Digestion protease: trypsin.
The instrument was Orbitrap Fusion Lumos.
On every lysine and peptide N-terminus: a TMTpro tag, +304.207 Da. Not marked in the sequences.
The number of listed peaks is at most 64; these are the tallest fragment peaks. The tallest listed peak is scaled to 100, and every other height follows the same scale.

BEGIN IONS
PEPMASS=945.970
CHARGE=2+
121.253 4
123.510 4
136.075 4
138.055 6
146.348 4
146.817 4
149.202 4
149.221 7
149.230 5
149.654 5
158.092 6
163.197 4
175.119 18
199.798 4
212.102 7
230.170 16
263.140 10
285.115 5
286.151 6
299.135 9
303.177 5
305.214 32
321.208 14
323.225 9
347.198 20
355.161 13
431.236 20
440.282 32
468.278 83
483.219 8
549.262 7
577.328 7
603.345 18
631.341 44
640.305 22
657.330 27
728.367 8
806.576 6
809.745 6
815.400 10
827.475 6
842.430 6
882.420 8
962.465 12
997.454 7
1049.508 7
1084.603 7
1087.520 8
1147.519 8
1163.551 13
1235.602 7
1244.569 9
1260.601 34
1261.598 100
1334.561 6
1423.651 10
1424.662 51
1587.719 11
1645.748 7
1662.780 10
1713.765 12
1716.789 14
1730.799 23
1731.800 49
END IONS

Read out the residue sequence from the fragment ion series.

The precursor at m/z 945.970, charge 2+, has a neutral mass of 1889.925 Da.

y ladder, starting at 19.018 for water plus a proton, read from the C-terminus:
y1 175.119: +156.101 = R
y2 303.177: +128.058 = Q
y3 431.236: +128.059 = Q
y5 657.330: +226.094 = a gap, perhaps E + P
y6 728.367: +71.037 = A
y7 815.400: +87.033 = S
y8 962.465: +147.065 = F
y9 1049.508: +87.043 = S
y11 1260.601: +211.093 = a gap, perhaps N + P
y12 1423.651: +163.050 = Y
MH+ minus the last y ion: 467.28 = Y with the terminal +304.21

b-ion series, N-terminus onward, starting at 1.007 (a proton):
b1 468.278: +467.271 = Y with the terminal +304.21
b2 631.341: +163.063 = Y
b4 842.430: +211.089 = a gap, perhaps N + P

So far the sequence reads YY[gap 211.089]SFSA[gap 226.094]QQR, with masses in place of the unread parts.

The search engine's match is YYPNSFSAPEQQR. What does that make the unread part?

PN accounts for the 211.089 gap (calc. 211.096).
PE accounts for the 226.094 gap (calc. 226.095).
Whole peptide: calculated 1889.923 Da, measured 1889.925.

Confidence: secure
Assignments: {"136.075": "imm(Y)", "158.092": "y1-NH3", "175.119": "y1", "212.102": "int(PN)", "286.151": "y2-NH3", "299.135": "int(PNS)", "303.177": "y2", "305.214": "tag ion", "355.161": "int(PEQ)", "431.236": "y3", "440.282": "a1", "468.278": "b1", "483.219": "int(PEQQ)", "603.345": "a2", "631.341": "b2", "640.305": "y5-NH3", "657.330": "y5", "728.367": "y6", "815.400": "y7", "842.430": "b4", "962.465": "y8", "1049.508": "y9", "1260.601": "y11", "1423.651": "y12"}